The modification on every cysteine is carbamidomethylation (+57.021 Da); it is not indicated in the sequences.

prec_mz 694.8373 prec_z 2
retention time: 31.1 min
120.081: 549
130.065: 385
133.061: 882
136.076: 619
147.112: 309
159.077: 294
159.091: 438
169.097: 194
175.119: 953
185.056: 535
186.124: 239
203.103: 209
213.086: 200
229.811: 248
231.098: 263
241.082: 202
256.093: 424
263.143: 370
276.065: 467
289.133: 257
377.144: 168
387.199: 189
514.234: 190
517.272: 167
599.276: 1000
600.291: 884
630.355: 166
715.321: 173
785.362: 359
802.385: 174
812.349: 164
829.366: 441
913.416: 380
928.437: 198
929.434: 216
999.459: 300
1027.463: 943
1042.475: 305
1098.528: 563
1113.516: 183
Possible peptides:
* TERPDWQNVML, probability 99%
Mass error: +3.3 ppm
Backbone bonds with an ion: 7 of 10
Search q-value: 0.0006
Protein: Cytospin-A (SPECC1L, Q69YQ0)
Protein positions: 1096-1106
Species: Homo sapiens
Measured neutral mass: 1387.660 Da
Residues whose order the peaks leave open: T1-E2, P4-D5, M10-L11
Explained peaks:
- 159.091: immonium W
- 203.103: a2
- 213.086: b2-18
- 231.098: b2
- 263.143: y2
- 387.199: b3
- 514.234: b8^2
- 599.276: b5
- 785.362: b6
- 913.416: b7
- 999.459: a8
- 1027.463: b8

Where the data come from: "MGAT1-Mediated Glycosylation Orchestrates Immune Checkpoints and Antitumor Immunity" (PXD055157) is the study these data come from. Species of origin: Homo sapiens. NP-40 lysis, anti-Flag M2 immunopurification, 3×Flag peptide elution, on-bead LysC/trypsin digestion, HLB desalting; Evosep LC on CSH C18 column, Q Exactive Plus DDA (top 20, HCD). Sample conditions: strain: MDA-MB-468; material: cell lysate; extract: anti-Flag immunopurification, on-bead digest. Enzyme used for proteolysis: trypsin. Instrument and fragmentation method: Q Exactive Plus, HCD.